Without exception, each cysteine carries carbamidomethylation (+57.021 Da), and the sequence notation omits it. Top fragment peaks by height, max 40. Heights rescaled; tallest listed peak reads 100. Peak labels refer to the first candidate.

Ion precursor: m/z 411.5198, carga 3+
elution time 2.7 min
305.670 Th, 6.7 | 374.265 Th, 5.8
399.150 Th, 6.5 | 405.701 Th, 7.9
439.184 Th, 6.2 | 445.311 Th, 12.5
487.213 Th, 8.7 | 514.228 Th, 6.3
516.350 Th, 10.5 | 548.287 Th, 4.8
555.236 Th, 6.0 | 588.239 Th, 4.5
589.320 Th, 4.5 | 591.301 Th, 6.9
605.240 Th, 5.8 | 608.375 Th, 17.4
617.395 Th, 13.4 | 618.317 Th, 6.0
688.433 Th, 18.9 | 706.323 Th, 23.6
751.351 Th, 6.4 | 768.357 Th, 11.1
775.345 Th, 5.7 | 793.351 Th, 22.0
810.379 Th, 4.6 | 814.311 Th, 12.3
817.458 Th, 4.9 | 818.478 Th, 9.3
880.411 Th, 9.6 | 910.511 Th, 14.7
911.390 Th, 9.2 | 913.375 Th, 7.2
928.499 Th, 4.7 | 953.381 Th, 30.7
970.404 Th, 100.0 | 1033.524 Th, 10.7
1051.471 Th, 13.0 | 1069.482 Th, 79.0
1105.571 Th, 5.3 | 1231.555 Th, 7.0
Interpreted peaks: 405.701 (y6++) | 439.184 (b7-H2O++) | 591.301 (y4-NH3) | 706.323 (y5-NH3) | 793.351 (y6-NH3) | 810.379 (y6) | 953.381 (y7-NH3) | 970.404 (y7) | 1051.471 (y8-H2O) | 1069.482 (y8)
Best hit: YVCSDNRYR
Certainty: 90%
Mods: only the fixed ones
Chemical formula: C51H77N17O17S
Protein match: Fibroin 2B (A0A8K1SRF9)

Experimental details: The proteins underwent trypsin digestion. Instrument: timsTOF Pro.